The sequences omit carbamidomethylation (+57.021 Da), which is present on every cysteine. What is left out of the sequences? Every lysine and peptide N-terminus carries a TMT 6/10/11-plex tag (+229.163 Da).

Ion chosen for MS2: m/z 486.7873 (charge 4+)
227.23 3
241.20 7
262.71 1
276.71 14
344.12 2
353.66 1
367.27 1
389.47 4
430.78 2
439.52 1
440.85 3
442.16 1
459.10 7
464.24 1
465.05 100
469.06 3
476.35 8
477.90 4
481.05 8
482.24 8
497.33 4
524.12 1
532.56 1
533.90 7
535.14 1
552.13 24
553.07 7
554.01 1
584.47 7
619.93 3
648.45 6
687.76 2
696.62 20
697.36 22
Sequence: NHAPGATDAFKK (confidence 99%)
PTMs: only the fixed ones; Monoisotopic mass: 1943.1197 Da; Precursor mass error: +0.2 ppm; Explained intensity: 74%; Bond coverage: 7 of 11; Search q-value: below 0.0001; Protein's organism: Mus musculus; Observed mass: 1943.120 Da
Fragment ions: y3 2+ (440.85), y4 2+ (476.35), y6 2+ (584.47), y7 2+ (619.93), y8 2+ (648.45), y9 2+ (697.36), y9 3+ (465.05), b2 (481.05), b2 2+ (241.20), b3 (552.13), b3 2+ (276.71), b8 2+ (497.33), b3 isotope (553.07)

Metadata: The material is from Mus musculus. Proteins were digested with trypsin. Fragmentation by CID. Expect fragment mass errors of up to 0.5 m/z.